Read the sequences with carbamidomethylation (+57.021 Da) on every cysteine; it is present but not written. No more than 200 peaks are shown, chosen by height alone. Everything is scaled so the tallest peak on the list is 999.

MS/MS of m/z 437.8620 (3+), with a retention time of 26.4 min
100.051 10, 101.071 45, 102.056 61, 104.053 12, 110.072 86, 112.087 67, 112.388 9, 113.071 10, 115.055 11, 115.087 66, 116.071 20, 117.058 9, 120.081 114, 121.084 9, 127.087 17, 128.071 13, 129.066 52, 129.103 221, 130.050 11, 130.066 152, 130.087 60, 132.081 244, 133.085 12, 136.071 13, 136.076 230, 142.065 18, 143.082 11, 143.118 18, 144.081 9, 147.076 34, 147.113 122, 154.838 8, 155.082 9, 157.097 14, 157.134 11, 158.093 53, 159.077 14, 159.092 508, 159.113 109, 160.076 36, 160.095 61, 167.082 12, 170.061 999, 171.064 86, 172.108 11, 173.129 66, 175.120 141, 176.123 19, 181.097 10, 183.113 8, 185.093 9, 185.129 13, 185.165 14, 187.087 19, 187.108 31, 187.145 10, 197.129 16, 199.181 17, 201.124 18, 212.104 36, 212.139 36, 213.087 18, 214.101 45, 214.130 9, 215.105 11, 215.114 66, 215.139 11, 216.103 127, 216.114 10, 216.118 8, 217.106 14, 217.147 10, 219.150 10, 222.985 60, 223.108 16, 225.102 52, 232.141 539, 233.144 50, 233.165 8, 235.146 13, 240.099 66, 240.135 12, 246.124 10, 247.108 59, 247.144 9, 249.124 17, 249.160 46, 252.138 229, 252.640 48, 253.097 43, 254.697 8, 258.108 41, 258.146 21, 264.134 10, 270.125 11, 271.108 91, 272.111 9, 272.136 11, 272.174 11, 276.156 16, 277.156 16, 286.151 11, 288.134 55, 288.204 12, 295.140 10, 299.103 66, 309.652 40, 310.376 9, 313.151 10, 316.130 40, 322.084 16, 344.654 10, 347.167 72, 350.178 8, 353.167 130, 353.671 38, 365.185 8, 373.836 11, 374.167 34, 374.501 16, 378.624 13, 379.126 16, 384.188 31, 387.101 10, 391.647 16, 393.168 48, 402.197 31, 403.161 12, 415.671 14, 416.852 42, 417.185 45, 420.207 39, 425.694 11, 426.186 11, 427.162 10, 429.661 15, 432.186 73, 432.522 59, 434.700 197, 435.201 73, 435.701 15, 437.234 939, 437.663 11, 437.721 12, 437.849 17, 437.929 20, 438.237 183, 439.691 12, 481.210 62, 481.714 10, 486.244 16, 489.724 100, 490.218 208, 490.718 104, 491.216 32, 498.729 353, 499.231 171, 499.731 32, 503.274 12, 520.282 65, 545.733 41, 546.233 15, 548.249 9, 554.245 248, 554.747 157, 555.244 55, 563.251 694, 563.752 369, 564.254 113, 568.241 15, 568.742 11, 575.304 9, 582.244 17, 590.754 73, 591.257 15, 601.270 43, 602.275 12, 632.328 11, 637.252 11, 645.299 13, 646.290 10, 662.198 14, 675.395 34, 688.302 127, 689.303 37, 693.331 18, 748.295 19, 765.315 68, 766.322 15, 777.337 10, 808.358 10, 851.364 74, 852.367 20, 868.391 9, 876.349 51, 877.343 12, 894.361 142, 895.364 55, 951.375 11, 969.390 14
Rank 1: WEQYSDRDGR (99%)
Calculated monoisotopic mass: 1310.5640 Da; Mass error: +0.1 ppm; Share of listed intensity explained: 49%; Bonds covered: 9 of 9; Protein: Mannosyl-oligosaccharide glucosidase (MOGS, Q13724); Taxon: Homo sapiens; Measured neutral mass: 1310.564 Da; Order taken from the database: none
Matched peaks: [(101.07, "immonium Q"), (102.06, "immonium E"), (112.09, "immonium R-NH3"), (136.08, "immonium Y"), (158.09, "y1-NH3"), (159.09, "immonium W"), (160.10, "immonium W M+1"), (175.12, "y1"), (176.12, "y1 M+1"), (214.13, "y2-H2O"), (215.11, "y2-NH3"), (232.14, "y2"), (233.14, "y2 M+1"), (240.10, "internal EQ-H2O"), (252.14, "y4^2+"), (252.64, "y4^2+ M+1"), (258.11, "internal EQ"), (272.14, "internal DR"), (288.13, "a2"), (309.65, "y5^2+"), (316.13, "b2"), (344.65, "y6-NH3^2+"), (347.17, "y3"), (353.17, "y6^2+"), (353.67, "y6^2+ M+1"), (425.69, "y7-H2O^2+"), (426.19, "y7-NH3^2+"), (427.16, "b3-NH3"), (432.19, "prec-NH3^3+"), (432.52, "prec-NH3^3+ M+1"), (434.70, "y7^2+"), (435.20, "y7^2+ M+1"), (435.70, "y7^2+ M+2"), (486.24, "y4-NH3"), (489.72, "y8-H2O^2+"), (490.22, "y8-NH3^2+"), (490.72, "y8-NH3^2+ M+1"), (491.22, "y8-NH3^2+ M+2"), (498.73, "y8^2+"), (499.23, "y8^2+ M+1"), (499.73, "y8^2+ M+2"), (503.27, "y4"), (554.25, "y9-H2O^2+"), (554.75, "y9-H2O^2+ M+1"), (555.24, "y9-H2O^2+ M+2"), (563.25, "y9^2+"), (563.75, "y9^2+ M+1"), (564.25, "y9^2+ M+2"), (601.27, "y5-NH3"), (602.28, "y5-NH3 M+1"), (688.30, "y6-NH3"), (689.30, "y6-NH3 M+1"), (851.36, "y7-NH3"), (852.37, "y7-NH3 M+1"), (868.39, "y7")]

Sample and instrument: Organism(s): Homo sapiens. Experimental condition: material: bladder tissue; method: LC-MS/MS, Q Exactive HF. Spectra were acquired by HCD fragmentation.